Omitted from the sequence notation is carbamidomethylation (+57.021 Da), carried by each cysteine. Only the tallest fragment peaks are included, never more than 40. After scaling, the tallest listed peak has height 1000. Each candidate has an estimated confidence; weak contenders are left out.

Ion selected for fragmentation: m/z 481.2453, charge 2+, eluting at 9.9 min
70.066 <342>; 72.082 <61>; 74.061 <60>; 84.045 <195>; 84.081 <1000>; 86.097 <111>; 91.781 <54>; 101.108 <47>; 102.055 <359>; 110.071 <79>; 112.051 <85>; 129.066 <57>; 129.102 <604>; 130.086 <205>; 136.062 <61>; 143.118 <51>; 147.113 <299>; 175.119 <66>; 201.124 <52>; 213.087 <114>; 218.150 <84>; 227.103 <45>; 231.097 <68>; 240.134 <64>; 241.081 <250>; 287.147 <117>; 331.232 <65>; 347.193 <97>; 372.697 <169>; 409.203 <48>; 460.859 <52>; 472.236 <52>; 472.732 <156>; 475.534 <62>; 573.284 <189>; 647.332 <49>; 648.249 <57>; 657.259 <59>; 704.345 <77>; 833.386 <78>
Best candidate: KEEEDLAK (prob. 0.99)
Elemental formula: C40H68N10O17
Calculated monoisotopic mass: 960.4764 Da
Mass error: -0.4 ppm
Share of listed intensity explained: 60%
Cleavages seen: 5 of 7
Source protein: Signal transducing adapter molecule 1 (Stam, P70297)
Species: Mus musculus
Neutral mass: 960.476 Da
Fragment matches: {"imm E-H2O": 84.045, "imm K-NH3": 84.081, "imm L/I": 86.097, "a1": 101.108, "imm E": 102.055, "y1-H2O": 129.102, "y1-NH3": 130.086, "y1": 147.113, "y2-NH3": 201.124, "y2": 218.150, "b2-H2O": 240.134, "y3": 331.232, "precursor-H2O 2+": 472.236, "precursor-NH3 2+": 472.732, "y6": 704.345, "y7": 833.386}

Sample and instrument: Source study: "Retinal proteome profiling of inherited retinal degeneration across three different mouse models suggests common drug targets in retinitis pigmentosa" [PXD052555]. Species sampled: Mus musculus. Conditions of this sample: material: retina; genotype: wild type; health: healthy; time: postnatal day 38; setting: dark rearing to postnatal day 28, then cyclic light rearing for 9 days; sex: female. The enzyme used for digestion was trypsin. Acquisition: HCD on Q Exactive.